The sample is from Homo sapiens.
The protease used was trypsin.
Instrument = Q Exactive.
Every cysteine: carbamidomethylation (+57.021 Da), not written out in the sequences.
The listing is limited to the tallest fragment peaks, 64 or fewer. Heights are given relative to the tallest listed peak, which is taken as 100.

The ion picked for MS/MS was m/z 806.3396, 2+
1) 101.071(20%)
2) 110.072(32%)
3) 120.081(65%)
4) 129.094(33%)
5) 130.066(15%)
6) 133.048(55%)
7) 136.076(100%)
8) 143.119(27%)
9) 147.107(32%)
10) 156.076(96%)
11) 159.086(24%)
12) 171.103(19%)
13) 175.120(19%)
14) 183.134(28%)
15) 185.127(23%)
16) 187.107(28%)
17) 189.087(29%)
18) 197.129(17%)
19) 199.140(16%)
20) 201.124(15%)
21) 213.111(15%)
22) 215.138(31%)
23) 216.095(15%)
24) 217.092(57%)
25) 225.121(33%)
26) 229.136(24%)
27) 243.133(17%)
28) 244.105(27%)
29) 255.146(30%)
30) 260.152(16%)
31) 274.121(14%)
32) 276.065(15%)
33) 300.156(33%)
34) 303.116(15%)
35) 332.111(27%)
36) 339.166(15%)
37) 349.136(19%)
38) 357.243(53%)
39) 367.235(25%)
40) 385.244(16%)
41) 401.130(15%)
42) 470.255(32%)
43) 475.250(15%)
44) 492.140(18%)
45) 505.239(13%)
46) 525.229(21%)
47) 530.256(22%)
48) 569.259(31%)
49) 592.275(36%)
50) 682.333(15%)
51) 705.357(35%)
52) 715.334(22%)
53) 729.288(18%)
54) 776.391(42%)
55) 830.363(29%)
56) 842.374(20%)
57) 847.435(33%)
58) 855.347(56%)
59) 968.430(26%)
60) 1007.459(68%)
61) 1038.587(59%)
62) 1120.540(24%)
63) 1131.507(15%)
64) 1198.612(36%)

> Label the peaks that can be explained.
H immonium: 110.072
Y immonium: 136.076
y1: 156.076
a2: 189.087
y2: 255.146
b3: 332.111
b4: 492.140
y4: 505.239
y5: 592.275
y6: 705.357
y7: 776.391
y8: 847.435
y9: 1007.459
y10: 1120.540

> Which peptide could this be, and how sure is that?
SEDCLCAALSSYVH
Estimated probability: 0.99

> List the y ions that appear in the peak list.
y1, y2, y4, y5, y6, y7, y8, y9 and y10.

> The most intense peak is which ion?
Ion: Y immonium. m/z: 136.076. Corresponds to the immonium ion of tyrosine.

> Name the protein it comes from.
Mucin-5AC (MUC5AC, P98088), residues 667 to 680 (other genes whose proteins hold it: 1).